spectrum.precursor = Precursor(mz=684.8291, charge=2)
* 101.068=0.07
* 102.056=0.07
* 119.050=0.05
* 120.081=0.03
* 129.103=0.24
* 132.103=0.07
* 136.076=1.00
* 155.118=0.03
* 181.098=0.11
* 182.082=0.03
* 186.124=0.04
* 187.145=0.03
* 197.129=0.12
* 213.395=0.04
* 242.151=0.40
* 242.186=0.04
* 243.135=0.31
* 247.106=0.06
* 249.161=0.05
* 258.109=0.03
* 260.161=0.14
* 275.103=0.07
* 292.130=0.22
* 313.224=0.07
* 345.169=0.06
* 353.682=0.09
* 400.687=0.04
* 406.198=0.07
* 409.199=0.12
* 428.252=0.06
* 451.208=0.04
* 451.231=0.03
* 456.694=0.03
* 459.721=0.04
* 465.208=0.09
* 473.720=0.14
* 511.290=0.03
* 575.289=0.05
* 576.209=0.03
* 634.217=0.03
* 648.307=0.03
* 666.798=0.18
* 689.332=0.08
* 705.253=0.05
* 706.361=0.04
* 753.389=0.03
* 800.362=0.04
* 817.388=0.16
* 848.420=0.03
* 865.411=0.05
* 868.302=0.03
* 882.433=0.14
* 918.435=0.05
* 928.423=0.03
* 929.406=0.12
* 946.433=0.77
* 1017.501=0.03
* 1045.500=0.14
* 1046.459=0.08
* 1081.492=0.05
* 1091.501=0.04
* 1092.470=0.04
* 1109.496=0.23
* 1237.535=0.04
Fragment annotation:
  132.103 y1
  260.161 y2
  242.186 b2
  313.224 b3
  428.252 b4
  575.289 b5
  689.332 b6
  345.169 b6²⁺
  817.388 b7
  409.199 b7²⁺
  946.433 b8
  473.720 b8²⁺
  1109.496 b9
  242.151 y2-H2O
  243.135 y2-NH3
  406.198 y3-NH3
  511.290 b5-CH4SO
  753.389 b7-CH4SO
  800.362 b7-NH3
  400.687 b7-NH3²⁺
  882.433 b8-CH4SO
  928.423 b8-H2O
  929.406 b8-NH3
  465.208 b8-NH3²⁺
  1045.500 b9-CH4SO
  1092.470 b9-NH3
  918.435 a8
  258.109 int QE
  292.130 int YQ
  102.056 E immonium
  136.076 Y immonium
Call: KLADM(+15.99)NQEYQL
Conf.: 99%
Modified residues: oxidation on M5; Elemental formula: C58H93N15O21S; Monoisotopic mass: 1367.6391 Da; Mass error: +3.3 ppm; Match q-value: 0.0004; Source protein: Probable ATP-dependent RNA helicase DDX60 (DDX60, Q8IY21); Species: Homo sapiens

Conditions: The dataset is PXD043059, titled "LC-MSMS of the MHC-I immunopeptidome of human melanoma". The sample analysed here came from Homo sapiens. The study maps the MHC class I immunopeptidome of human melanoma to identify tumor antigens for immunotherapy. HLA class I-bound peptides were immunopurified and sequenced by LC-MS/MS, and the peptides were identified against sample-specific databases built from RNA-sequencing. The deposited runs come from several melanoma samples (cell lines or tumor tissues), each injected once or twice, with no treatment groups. Sample conditions: extract: MHC class I immunoprecipitated peptides. The peptides were measured without protease digestion. Instrument for these spectra: orbitrap.